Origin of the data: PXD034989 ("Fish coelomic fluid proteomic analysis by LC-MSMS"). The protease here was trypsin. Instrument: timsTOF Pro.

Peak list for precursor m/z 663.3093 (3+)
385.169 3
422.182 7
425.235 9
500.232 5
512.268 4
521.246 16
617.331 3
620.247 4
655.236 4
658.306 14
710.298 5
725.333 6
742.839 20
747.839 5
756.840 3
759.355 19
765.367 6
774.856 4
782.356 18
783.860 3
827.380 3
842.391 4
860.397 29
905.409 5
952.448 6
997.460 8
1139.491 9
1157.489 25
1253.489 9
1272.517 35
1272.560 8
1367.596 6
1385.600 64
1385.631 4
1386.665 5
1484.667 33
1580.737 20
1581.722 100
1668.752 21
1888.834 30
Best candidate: VGYSPVLDC(+57.02)HTTHVSC(+57.02)R
Certainty: confident, 99%
Close rivals: nothing close
Mods: carbamidomethylation on C9 and carbamidomethylation on C16 | Elemental formula: C83H130N26O27S2 | Calculated mass: 1986.9040 Da | Precursor error: +1.0 ppm | Matched intensity: 80% | Bond coverage: 14 of 16 | Order not fixed by the main ion series: G2-Y3, C16-R17
Fragment ions:
422.182: y3
521.246: y4
658.306: y5
759.355: y6
860.397: y7
997.460: y8
1157.489: y9
1272.517: y10
1385.600: y11
1484.667: y12
742.839: y12^2
1581.722: y13
1668.752: y14
1888.834: y16
827.380: b15^2
842.391: y7-H2O
1367.596: y11-H2O
782.356: y13-H2O^2
725.333: b13-H2O^2
425.235: internal-PVLD